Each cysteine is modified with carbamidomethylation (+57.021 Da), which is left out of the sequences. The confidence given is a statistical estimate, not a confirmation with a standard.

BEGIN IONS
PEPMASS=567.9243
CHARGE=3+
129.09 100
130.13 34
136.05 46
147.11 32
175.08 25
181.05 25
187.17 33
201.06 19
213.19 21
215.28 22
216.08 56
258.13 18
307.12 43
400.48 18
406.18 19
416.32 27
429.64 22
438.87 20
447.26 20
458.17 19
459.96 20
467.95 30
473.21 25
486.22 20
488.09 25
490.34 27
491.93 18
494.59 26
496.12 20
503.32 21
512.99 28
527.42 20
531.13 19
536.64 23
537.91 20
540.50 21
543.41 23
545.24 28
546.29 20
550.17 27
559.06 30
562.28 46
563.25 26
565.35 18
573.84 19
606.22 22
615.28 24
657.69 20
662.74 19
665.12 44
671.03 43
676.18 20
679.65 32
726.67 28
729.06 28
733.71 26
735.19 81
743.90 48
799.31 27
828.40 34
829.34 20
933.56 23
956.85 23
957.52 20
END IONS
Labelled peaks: 147.11 is y1, 307.12 is y2, 406.18 is y3, 665.12 is y5, 828.40 is y6, 957.52 is y7, 543.41 is y8^2, 615.28 is y10^2, 679.65 is y11^2, 743.90 is y12^2, 216.08 is b2, 473.21 is b4, 129.09 is y1-H2O, 562.28 is precursor-H2O^3, 136.05 is Imm-Y, 829.34 is y6 M+1
Assignment: SQQESGKEYVCVCK (0.99)
Modified residues: only the fixed ones
Molecular formula: C69H112N20O26S2
Mass error: +0.7 ppm
Order not fixed by the main ion series: S1-Q2, S5-G6, V10-C11

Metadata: Sample: Plasmodium berghei anka. Low-resolution MS/MS; allow 0.5 m/z on fragment masses.